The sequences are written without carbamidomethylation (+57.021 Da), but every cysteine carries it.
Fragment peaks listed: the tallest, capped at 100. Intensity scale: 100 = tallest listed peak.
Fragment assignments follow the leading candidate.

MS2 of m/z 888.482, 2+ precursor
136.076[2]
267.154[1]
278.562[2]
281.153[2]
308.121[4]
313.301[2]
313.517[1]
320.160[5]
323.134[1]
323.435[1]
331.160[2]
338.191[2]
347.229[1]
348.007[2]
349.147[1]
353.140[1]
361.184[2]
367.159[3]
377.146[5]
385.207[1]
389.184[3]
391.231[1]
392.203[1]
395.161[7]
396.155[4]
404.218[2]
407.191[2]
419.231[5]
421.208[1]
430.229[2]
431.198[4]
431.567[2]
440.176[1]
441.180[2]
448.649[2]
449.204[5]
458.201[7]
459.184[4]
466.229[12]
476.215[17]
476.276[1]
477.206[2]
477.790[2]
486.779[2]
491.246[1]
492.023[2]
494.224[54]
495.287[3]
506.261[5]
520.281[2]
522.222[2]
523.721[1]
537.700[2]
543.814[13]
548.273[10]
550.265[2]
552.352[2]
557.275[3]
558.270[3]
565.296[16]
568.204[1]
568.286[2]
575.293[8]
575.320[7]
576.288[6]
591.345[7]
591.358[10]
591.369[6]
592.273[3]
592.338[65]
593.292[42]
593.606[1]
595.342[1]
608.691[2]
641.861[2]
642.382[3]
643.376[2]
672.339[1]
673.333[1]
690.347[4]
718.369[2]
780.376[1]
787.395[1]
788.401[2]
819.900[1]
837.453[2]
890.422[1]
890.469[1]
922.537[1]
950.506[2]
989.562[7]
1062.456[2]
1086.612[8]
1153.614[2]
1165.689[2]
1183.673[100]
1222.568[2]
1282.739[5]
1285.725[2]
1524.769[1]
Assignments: 347.229 (y3+) | 591.345 (y5+) | 989.562 (y9+) | 495.287 (y9++) | 1086.612 (y10+) | 543.814 (y10++) | 1183.673 (y11+) | 592.338 (y11++) | 1282.739 (y12+) | 331.160 (b4+) | 494.224 (b5+) | 593.292 (b6+) | 690.347 (b7+) | 787.395 (b8+) | 486.779 (y9-NH3++) | 476.215 (b5-H2O+) | 672.339 (b7-H2O+) | 466.229 (a5+) | 565.296 (a6+) | 308.121 (int. SGY) | 320.160 (int. GYV) | 391.231 (int. VPPP) | 407.191 (int. SGYV) | 136.076 (imm. Y)
First choice: VSSGYVPPPVTTPFISK
Match probability: 90%
Modified residues: none | Molecular formula: C84H130N18O24 | Backbone bonds with an ion: 7 of 16 | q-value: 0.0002 | Precursor neutral mass: 1774.949 Da | Stretches of unproven order: V1-G4, P9-T12, P13-F14, I15-K17

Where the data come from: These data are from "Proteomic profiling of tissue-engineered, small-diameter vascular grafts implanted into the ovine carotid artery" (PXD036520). Taxonomy: Ovis aries. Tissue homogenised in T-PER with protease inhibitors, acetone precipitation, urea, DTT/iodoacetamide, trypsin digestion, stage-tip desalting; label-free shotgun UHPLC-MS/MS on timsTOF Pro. Proteins were subjected to digestion with trypsin. Data were collected on timsTOF Pro.